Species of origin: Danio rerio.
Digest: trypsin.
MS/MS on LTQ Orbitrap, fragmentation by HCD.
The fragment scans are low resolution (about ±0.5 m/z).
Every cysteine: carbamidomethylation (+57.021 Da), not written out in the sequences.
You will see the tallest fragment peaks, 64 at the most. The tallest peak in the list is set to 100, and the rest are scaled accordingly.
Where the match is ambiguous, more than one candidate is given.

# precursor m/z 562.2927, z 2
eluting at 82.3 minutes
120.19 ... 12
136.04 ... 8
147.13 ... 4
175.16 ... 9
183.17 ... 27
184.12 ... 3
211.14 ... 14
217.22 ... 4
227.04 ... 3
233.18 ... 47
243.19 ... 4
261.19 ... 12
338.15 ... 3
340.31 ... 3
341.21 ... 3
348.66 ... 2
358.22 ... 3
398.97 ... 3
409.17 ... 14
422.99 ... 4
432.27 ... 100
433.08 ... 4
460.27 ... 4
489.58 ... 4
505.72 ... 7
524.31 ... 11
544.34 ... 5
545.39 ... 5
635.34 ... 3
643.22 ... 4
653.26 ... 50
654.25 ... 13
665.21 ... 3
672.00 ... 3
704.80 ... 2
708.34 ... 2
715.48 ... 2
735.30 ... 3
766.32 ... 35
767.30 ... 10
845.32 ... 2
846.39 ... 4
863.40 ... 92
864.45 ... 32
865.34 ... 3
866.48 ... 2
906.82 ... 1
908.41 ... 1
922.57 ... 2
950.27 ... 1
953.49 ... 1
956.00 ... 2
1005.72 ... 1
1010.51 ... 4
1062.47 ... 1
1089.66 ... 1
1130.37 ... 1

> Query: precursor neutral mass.
1122.571 Da, where the mass equals 2 times (m/z − 1.00728).

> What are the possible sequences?
LFPLEDAYR, secure, 99%

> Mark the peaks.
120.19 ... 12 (imm(F))
136.04 ... 8 (imm(Y))
147.13 ... 4 (?)
175.16 ... 9 (y1)
183.17 ... 27 (?)
184.12 ... 3 (?)
211.14 ... 14 (?)
217.22 ... 4 (?)
227.04 ... 3 (?)
233.18 ... 47 (a2)
243.19 ... 4 (b2-18)
261.19 ... 12 (b2)
338.15 ... 3 (y2)
340.31 ... 3 (b3-18)
341.21 ... 3 (?)
348.66 ... 2 (?)
358.22 ... 3 (b3)
398.97 ... 3 (?)
409.17 ... 14 (y3)
422.99 ... 4 (?)
432.27 ... 100 (y7^2)
433.08 ... 4 (?)
460.27 ... 4 (?)
489.58 ... 4 (?)
505.72 ... 7 (y8^2)
524.31 ... 11 (y4)
544.34 ... 5 (?)
545.39 ... 5 (?)
635.34 ... 3 (y5-18)
643.22 ... 4 (?)
653.26 ... 50 (y5)
654.25 ... 13 (y5 iso1)
665.21 ... 3 (?)
672.00 ... 3 (?)
704.80 ... 2 (?)
708.34 ... 2 (?)
715.48 ... 2 (?)
735.30 ... 3 (?)
766.32 ... 35 (y6)
767.30 ... 10 (y6 iso1)
845.32 ... 2 (?)
846.39 ... 4 (y7-17)
863.40 ... 92 (y7)
864.45 ... 32 (y7 iso1)
865.34 ... 3 (?)
866.48 ... 2 (?)
906.82 ... 1 (?)
908.41 ... 1 (?)
922.57 ... 2 (?)
950.27 ... 1 (?)
953.49 ... 1 (?)
956.00 ... 2 (?)
1005.72 ... 1 (?)
1010.51 ... 4 (y8)
1062.47 ... 1 (?)
1089.66 ... 1 (?)
1130.37 ... 1 (?)

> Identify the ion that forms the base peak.
The ion observed at m/z 432.27 is y7^2. It represents the last 7 residues (PLEDAYR), charge 2+.

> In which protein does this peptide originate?
EH domain-containing protein 1 (ehd1b, Q66HW2), residues 32 to 40.

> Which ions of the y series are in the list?
y1, y2, y3, y4, y5, y6, y7 and y8.